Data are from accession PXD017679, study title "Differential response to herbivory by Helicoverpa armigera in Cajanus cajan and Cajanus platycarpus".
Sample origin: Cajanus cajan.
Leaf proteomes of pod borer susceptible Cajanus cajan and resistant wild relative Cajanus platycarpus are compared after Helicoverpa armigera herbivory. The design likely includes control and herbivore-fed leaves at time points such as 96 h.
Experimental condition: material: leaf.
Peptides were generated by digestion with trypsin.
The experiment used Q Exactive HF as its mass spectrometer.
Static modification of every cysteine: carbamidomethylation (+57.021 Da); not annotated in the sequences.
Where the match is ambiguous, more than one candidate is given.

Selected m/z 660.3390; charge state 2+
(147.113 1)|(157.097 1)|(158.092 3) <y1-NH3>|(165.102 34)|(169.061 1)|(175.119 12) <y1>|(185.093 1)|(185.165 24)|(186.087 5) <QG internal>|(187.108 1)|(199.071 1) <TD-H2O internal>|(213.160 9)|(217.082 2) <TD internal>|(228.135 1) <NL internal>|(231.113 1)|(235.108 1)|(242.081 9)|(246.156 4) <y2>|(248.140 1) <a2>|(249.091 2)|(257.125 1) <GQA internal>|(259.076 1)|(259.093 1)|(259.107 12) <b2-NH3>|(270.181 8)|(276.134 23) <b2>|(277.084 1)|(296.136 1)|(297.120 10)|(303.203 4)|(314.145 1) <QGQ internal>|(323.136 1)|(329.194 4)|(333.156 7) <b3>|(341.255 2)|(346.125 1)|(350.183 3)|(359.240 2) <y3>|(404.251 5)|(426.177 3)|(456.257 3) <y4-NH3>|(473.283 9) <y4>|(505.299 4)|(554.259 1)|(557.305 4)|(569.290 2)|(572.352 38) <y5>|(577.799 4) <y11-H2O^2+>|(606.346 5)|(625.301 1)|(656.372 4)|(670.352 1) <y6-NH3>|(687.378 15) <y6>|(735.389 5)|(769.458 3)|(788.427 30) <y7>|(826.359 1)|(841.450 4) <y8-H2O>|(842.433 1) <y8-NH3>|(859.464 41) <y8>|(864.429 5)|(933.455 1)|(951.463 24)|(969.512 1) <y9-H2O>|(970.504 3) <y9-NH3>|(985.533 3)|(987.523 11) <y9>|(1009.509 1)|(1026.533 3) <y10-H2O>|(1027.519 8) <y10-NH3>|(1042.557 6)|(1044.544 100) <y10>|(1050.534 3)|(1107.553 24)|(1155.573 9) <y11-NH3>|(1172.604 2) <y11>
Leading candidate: FQGQATDVNLAR [firm, 99%]
Modified residues: none
Mass error: +0.4 ppm
Bond coverage: 11 of 11
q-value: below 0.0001
Protein match: ATP-dependent Clp protease proteolytic subunit (KK1_026662, A0A151S9M7)
Residues: 221-232
Taxon: Cajanus cajan
Order not fixed by the main ion series: none